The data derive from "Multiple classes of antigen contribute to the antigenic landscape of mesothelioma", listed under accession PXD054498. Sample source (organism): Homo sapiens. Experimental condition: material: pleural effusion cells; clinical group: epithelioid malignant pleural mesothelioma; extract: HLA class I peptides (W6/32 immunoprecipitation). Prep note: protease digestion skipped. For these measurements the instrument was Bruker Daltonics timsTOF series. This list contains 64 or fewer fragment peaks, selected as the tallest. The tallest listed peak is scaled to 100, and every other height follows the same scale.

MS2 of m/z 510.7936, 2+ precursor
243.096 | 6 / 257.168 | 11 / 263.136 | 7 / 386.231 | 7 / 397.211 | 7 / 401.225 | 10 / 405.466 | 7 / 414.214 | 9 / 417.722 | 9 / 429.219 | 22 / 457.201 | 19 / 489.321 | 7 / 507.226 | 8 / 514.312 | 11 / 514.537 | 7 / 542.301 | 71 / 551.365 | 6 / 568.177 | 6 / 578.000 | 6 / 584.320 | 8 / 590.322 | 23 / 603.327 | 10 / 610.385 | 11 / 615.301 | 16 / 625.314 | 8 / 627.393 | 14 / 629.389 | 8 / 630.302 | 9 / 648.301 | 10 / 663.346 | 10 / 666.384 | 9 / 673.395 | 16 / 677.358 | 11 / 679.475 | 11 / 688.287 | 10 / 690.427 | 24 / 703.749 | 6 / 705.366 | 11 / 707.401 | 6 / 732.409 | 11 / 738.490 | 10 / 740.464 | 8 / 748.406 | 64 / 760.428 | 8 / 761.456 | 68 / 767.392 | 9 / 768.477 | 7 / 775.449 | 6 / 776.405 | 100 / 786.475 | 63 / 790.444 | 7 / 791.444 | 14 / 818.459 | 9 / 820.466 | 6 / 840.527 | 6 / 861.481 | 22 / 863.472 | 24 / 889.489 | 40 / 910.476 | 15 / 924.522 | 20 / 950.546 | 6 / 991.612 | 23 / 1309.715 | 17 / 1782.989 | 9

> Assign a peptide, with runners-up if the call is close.
AYIKGGWIL, 0.99

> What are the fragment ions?
776.405 [b7]; 748.406 [a7]; 786.475 [y7]; 889.489 [b8]; 590.322 [b6]; 861.481 [a8]; 429.219 [KGGW internal]; 673.395 [y6]; 414.214 [GGWI internal]

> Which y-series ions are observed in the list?
y6 and y7.

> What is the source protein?
Tetratricopeptide repeat protein 39C (TTC39C, Q8N584), residues 154 to 162.

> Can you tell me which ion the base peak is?
At m/z 776.405: b7, corresponding to the first 7 residues (AYIKGGW), charge 1+.

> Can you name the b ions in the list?
b6, b7 and b8.